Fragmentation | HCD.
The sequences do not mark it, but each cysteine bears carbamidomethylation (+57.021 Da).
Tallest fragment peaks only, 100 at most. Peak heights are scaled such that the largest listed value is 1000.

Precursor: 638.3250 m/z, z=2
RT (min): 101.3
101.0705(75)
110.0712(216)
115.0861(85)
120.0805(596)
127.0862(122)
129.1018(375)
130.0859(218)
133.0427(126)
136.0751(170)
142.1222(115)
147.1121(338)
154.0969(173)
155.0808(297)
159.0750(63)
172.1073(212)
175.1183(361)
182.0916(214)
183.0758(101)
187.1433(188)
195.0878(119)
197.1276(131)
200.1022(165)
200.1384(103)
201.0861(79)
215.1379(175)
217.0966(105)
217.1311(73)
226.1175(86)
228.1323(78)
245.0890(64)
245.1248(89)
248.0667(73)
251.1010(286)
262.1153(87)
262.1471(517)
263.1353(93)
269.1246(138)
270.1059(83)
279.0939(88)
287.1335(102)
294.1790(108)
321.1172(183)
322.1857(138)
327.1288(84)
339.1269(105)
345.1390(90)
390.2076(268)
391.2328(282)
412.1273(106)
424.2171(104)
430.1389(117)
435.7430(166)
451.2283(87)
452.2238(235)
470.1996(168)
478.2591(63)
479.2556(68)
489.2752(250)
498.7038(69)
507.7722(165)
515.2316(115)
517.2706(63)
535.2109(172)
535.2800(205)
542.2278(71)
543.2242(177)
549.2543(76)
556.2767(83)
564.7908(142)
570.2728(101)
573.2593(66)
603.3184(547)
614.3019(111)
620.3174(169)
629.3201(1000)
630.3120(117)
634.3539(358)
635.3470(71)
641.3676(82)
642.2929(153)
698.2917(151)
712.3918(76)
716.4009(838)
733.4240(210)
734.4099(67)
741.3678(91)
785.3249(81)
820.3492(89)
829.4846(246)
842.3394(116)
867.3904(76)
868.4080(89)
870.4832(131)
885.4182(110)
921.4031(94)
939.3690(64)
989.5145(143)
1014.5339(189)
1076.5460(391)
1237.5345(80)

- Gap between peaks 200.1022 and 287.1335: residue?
  For a gap of 87.0313, the match is serine (S), with residue mass 87.0320.

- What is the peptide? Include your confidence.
  QASCILNVQSR
Reliability: firm, 99%

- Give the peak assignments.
  a1 at 101.0705; imm C(cam) at 133.0427; a2 at 172.1073; y1 at 175.1183; b2-H2O at 182.0916; b2-NH3 at 183.0758; b2 at 200.1022; y2-NH3 at 245.1248; y2 at 262.1471; b3-H2O at 269.1246; b3-NH3 at 270.1059; b3 at 287.1335; y3 at 390.2076; b4-NH3 at 430.1389; y4 at 489.2752; b5-NH3 at 543.2242; y5 at 603.3184; prec-H2O²⁺ at 629.3201; y6 at 716.4009; y7 at 829.4846; y8 at 989.5145; y9 at 1076.5460
Probable second peptide in the scan: FNGSHVVGSPFK [z=2] - y1 at 147.1121; b2 at 262.1153; y2 at 294.1790; y3 at 391.2328; y6 at 634.3539; b6 at 642.2929; y7 at 733.4240; b7 at 741.3678; y8 at 870.4832; b9 at 885.4182; y10 at 1014.5339